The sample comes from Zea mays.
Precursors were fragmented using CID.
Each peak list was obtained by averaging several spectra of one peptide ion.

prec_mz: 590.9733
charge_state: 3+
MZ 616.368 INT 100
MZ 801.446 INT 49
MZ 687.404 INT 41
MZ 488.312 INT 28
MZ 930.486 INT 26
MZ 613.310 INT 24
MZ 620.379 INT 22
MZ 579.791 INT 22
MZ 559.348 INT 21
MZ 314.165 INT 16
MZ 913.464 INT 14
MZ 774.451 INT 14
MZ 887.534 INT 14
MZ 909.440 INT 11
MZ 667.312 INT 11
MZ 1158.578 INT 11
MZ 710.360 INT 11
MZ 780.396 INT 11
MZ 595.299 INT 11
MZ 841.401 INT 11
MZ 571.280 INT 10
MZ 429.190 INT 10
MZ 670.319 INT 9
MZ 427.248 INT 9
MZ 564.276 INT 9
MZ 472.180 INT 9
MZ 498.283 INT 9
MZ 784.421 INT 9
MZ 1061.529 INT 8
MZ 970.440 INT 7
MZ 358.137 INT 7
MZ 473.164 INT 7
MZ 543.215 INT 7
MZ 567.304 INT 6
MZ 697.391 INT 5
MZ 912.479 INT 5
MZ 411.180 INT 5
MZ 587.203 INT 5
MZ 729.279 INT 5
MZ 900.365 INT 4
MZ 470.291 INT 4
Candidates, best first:
1. AIELADPMENAGASLIR (near certain, 99%)
Formula: C75H127N21O26S
Share of listed intensity explained: 78%
Stretches of unproven order: A1-E3, S14-R17
Fragment matches: 488.312: y4, 559.348: y5, 616.368: y6, 687.404: y7, 801.446: y8, 930.486: y9, 1061.529: y10, 1158.578: y11, 579.791: y11 2+, 314.165: b3, 427.248: b4, 498.283: b5, 613.310: b6, 710.360: b7, 841.401: b8, 970.440: b9, 784.421: y8-NH3, 912.479: y9-H2O, 913.464: y9-NH3, 571.280: y11-NH3 2+, 595.299: b6-H2O, 470.291: a5, 358.137: int(PME), 429.190: int(ELAD), 472.180: int(PMEN), 473.164: int(DPME), 543.215: int(PMENA)